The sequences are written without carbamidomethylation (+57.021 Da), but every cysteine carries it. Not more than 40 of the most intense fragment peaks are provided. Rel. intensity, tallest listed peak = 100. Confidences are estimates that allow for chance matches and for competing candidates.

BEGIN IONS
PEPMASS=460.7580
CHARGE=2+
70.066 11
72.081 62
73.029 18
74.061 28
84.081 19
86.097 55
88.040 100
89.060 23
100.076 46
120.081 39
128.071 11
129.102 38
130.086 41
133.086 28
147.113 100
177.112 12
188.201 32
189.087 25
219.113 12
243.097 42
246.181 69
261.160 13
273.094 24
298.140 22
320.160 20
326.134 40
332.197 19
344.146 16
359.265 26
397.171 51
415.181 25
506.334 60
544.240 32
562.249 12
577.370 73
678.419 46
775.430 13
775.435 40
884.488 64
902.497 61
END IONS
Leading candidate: [Formyl]-VDTAFIVK
How sure: good
Theoretical neutral mass: 919.5015 Da
Error: -0.0 ppm
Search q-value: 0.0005
Fragment annotation: 72.081 is immonium V, 74.061 is immonium T, 84.081 is immonium K-NH3, 86.097 is immonium L/I, 88.040 is immonium D, 100.076 is a1+, 120.081 is immonium F, 128.071 is b1+, 129.102 is y1-H2O+, 130.086 is y1-NH3+, 147.113 is y1+, 219.113 is int(AF), 243.097 is b2+, 246.181 is y2+, 261.160 is int(FI), 320.160 is int(TAF), 326.134 is b3-H2O+, 332.197 is int(AFI), 344.146 is b3+, 359.265 is y3+, 397.171 is b4-H2O+, 415.181 is b4+, 506.334 is y4+, 544.240 is b5-H2O+, 562.249 is b5+, 577.370 is y5+, 678.419 is y6+, 775.435 is y7-H2O+

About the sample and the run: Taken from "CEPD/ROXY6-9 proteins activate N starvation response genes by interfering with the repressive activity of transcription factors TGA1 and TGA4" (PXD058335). The sample derives from Arabidopsis thaliana. Experimental condition: strain: Col-0; material: root; treatment: biotin 150 µM, 1 h; extract: streptavidin pull-down of biotinylated proteins. The digest was prepared with trypsin. Tandem mass spectra were obtained on Q Exactive HF. These are deconvoluted peaks, so an ion of higher charge, the precursor included, can appear at its 1+ m/z.